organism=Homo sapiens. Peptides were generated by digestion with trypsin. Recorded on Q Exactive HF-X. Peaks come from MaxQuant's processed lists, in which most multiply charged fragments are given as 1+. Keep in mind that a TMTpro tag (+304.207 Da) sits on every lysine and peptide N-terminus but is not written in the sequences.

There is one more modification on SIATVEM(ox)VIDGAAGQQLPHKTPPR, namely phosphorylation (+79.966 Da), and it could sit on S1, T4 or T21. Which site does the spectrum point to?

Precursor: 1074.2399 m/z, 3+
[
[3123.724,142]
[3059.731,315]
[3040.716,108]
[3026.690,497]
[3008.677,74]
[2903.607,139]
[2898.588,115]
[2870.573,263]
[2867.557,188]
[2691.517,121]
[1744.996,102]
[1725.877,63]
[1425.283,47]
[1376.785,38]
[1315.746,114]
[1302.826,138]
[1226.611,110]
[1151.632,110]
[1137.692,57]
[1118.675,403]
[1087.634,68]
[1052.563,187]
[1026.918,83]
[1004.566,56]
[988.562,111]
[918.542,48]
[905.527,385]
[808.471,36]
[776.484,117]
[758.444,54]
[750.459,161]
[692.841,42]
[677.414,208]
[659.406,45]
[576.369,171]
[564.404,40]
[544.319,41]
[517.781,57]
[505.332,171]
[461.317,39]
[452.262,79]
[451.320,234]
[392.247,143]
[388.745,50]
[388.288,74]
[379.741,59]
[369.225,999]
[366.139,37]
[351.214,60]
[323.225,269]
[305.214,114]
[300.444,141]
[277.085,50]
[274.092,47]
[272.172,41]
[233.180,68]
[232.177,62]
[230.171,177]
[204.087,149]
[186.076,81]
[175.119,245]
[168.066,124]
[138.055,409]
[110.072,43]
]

It is on T21, making the peptide SIATVEM(ox)VIDGAAGQQLPHKT(ph)PPR. Looking at b4 at 677.414, b6 at 905.527 and b7 at 1052.563, the match is with T21, not with T4. A modification at T21 accounts for b4 at 677.414, b6 at 905.527 and b7 at 1052.563, whereas one at S1 does not.

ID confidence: firm
Interpreted peaks:
175.119 → y1
272.172 → y2
369.225 → y3
392.247 → b1
505.332 → b2
576.369 → b3
677.414 → b4
776.484 → b5
905.527 → b6
1052.563 → b7
1151.632 → b8
351.214 → y3-H2O
452.262 → y4-H3PO4
1118.675 → y7-H3PO4
808.471 → y12-H3PO4++
659.406 → b4-H2O
988.562 → b7-CH4SO
1087.634 → b8-CH4SO
1315.746 → b10-CH4SO
110.072 → H immonium
305.214 → cleaved tag